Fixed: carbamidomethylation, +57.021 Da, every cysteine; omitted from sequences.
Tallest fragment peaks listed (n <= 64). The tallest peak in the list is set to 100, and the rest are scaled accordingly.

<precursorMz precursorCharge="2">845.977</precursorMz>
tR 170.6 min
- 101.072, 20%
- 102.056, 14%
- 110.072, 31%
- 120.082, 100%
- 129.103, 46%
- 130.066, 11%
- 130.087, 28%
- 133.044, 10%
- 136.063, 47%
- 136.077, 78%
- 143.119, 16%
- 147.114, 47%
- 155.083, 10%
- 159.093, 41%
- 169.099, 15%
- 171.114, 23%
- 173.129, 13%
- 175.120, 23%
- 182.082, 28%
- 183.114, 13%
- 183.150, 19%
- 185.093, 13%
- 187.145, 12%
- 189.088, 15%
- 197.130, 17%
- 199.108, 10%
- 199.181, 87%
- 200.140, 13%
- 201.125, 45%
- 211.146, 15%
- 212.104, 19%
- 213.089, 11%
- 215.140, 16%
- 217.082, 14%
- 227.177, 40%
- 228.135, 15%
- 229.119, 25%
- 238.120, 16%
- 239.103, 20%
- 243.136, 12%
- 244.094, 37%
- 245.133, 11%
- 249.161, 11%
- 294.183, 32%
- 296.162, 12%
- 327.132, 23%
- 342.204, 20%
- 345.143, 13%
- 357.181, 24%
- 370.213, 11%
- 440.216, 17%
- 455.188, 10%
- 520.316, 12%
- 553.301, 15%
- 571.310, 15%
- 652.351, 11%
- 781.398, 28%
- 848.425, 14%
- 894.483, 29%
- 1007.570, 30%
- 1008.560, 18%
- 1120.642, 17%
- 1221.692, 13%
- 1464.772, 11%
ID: LLDQTLLIENMLFK
How sure: confident, 99%
PTMs: none | Theoretical neutral mass: 1689.9375 Da | Bond coverage: 10 of 13 | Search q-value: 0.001 | From protein: Uncharacterized protein (FOB64_000518, A0A8H6C4B8) | Protein's organism: Candida albicans | Neutral mass: 1689.939 Da
Labelled peaks:
immonium Q 101.07
immonium E 102.06
immonium F 120.08
y1-H2O+ 129.10
y1-NH3+ 130.09
y1+ 147.11
a2+ 199.18
b2+ 227.18
y2+ 294.18
internal DQT-H2O 327.13
b3+ 342.20
internal DQT 345.14
internal LDQ 357.18
b5-H2O+ 553.30
b5+ 571.31
y5+ 652.35
y6+ 781.40
y7+ 894.48
y8+ 1007.57
y9+ 1120.64
y10+ 1221.69
y12+ 1464.77

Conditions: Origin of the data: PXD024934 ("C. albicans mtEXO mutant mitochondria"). The sample originates from Candida albicans. Recorded for this sample: material: isolated mitochondria; extract: FASP trypsin digest. Protein cleavage by trypsin. Tandem mass spectra were obtained on LTQ Orbitrap Elite by means of HCD fragmentation.